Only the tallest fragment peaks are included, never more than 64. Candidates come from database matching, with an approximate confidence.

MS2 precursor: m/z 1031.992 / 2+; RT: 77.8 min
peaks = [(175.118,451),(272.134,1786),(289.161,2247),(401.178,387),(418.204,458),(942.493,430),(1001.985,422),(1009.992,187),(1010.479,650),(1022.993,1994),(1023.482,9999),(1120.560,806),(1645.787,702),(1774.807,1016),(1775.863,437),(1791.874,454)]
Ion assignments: 1023.482 [p-NH3++], 289.161 [y_2+], 1022.993 [p-H2O++], 272.134 [b_2+], 1774.807 [b_16+], 1645.787 [b_15+], 418.204 [y_3+], 1791.874 [y_16+], 175.118 [y_1+], 401.178 [b_3+]
Putative IDs:
#1 RDEAVTGQSEMLKAEENR, 90%
Chemical formula: C82H139N27O33S; Bond coverage: 5 of 17; Protein match: Small ribosomal subunit protein bS6 (rpsF, Q88DE8); Species: Pseudomonas putida; Order taken from the database: R1-D2, A4-E15

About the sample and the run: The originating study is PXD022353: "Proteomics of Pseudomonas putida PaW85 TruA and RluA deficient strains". Sample from Pseudomonas putida KT2440. Recorded for this sample: strain: PaW85 (KT2440 isogenic); material: whole cells; genotype: rluA deletion; medium: M9 glucose + casamino acids; time: mid-log phase. Digestion: trypsin. Note that the instrument was LTQ Orbitrap XL.